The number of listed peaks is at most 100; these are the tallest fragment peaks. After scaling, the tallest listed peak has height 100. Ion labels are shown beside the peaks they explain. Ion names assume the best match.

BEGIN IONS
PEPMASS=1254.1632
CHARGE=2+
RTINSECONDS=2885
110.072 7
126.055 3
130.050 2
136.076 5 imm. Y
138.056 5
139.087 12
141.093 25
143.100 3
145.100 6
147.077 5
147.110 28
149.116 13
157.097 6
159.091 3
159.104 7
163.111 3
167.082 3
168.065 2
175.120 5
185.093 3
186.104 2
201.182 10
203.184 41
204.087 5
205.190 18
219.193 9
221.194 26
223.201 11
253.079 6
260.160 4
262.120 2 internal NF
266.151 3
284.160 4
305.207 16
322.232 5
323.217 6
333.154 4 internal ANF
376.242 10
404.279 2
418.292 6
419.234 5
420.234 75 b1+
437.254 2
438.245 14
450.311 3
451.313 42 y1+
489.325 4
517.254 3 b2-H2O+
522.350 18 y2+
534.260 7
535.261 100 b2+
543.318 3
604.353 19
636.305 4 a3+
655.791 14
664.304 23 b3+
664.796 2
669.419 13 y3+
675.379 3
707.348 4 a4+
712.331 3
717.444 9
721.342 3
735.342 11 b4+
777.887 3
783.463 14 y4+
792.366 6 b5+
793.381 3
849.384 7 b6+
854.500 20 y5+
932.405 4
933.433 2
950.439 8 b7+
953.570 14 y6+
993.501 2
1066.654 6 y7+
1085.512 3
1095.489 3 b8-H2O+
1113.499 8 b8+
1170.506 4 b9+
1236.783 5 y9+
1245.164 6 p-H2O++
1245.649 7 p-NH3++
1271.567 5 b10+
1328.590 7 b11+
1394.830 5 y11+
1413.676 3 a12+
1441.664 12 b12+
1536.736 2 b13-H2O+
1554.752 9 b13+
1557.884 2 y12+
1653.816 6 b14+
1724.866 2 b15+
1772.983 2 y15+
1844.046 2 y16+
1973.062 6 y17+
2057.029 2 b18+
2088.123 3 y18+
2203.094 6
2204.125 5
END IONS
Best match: [+304.2054]-DN[+0.9840]EAGGTYGTGLIVANFAK[+304.2054]
Est. probability: 99%
PTMs: an iTRAQ 8-plex tag on the N-terminus, deamidation on N2 and an iTRAQ 8-plex tag on K19
Elemental formula: C97[13C]14H175N27[15N]2O36
Calculated monoisotopic mass: 2506.3165 Da
Intensity explained: 52%
Bonds covered: 18 of 18
Stretches of unproven order: none

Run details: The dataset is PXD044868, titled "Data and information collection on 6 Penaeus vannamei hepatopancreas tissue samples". The analysed material came from Penaeus vannamei. Sample conditions: material: hepatopancreas; treatment: white spot syndrome virus infection; time: 12 h post infection. Cleavage enzyme: trypsin. For these measurements the instrument was Q Exactive HF.